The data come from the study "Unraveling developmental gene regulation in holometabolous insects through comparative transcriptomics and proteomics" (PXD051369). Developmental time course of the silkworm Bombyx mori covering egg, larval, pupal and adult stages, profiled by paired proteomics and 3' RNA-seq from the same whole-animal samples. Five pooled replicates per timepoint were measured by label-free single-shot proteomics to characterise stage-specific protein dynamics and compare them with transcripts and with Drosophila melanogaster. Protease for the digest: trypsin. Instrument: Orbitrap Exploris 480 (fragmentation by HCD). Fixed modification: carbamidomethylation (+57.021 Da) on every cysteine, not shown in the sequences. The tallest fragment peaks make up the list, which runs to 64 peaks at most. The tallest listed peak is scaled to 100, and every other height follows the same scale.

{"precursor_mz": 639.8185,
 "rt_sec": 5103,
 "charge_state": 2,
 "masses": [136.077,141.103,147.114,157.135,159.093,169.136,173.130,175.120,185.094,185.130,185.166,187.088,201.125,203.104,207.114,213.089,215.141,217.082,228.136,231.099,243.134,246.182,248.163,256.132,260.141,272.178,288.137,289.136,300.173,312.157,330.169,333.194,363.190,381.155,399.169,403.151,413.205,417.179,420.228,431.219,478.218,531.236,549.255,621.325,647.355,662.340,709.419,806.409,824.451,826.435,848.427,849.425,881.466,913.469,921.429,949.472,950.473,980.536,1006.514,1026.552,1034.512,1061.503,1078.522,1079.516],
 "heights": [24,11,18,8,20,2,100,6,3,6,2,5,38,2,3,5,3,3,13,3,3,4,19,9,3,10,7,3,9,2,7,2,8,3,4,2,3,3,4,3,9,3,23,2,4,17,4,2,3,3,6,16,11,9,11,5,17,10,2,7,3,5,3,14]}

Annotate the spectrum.
y1	147.114
y2	248.163
y3	363.190
y4	478.218
y5	549.255
y6	662.340
y7	848.427
y8	949.472
y9	1078.522
b2	201.125
b3	330.169
b4	431.219
b3-H2O	312.157
b4-H2O	413.205
a2	173.130
int. IA-CO	157.135
int. IA	185.130
int. ET-CO	203.104
int. ET-H2O	213.089
int. LE-CO	215.141
int. DT	217.082
int. ET	231.099
int. LE	243.134
int. TW-CO	260.141
int. WI-CO	272.178
int. TW	288.137
int. WI	300.173
int. ETW-H2O	399.169
int. ADDT	403.151
int. ETW	417.179
immonium W	159.093

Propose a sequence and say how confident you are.
SLETWIADDTK
How sure: near certain

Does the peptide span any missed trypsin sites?
Zero missed sites.

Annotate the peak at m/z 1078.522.
m/z 1078.522: y9, the last 9 residues (ETWIADDTK), charge 1+.

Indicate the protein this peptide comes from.
Annexin (692381, A0A8R2GB26), residues 301 to 311.